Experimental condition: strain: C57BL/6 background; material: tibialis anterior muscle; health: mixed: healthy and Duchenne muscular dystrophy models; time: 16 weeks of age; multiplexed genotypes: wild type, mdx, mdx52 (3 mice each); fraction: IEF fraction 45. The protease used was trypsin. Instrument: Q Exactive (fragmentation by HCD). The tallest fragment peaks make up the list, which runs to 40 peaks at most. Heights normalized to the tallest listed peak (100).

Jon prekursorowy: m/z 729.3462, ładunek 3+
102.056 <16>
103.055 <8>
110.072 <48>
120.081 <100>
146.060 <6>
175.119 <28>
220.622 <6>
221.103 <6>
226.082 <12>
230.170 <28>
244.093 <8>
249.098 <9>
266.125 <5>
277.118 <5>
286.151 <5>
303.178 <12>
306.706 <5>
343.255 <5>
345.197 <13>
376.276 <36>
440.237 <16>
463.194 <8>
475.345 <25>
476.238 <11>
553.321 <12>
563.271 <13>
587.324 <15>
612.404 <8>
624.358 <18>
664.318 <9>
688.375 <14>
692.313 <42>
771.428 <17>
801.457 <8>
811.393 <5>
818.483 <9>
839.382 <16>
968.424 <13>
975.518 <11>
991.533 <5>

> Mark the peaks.
ion	m/z
y1	175.119
y2	303.178
y3	440.237
y3^2	220.622
y4	553.321
y5	624.358
y6	771.428
y8	975.518
b1	345.197
b2	476.238
b3	563.271
b4	692.313
b5	839.382
b6	968.424
y2-NH3	286.151
a4	664.318
a5	811.393
int EN-H2O	226.082
int EN	244.093
int HQ	266.125
int EF	277.118
E immonium	102.056
H immonium	110.072
F immonium	120.081
tag ion	230.170

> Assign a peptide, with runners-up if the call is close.
(tmt)-DMSEFENEGFFALHQR
Probability: 99%
Alternatives: none in contention

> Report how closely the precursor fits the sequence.
Since the calculated m/z is 729.3440, the error works out to +3.0 ppm.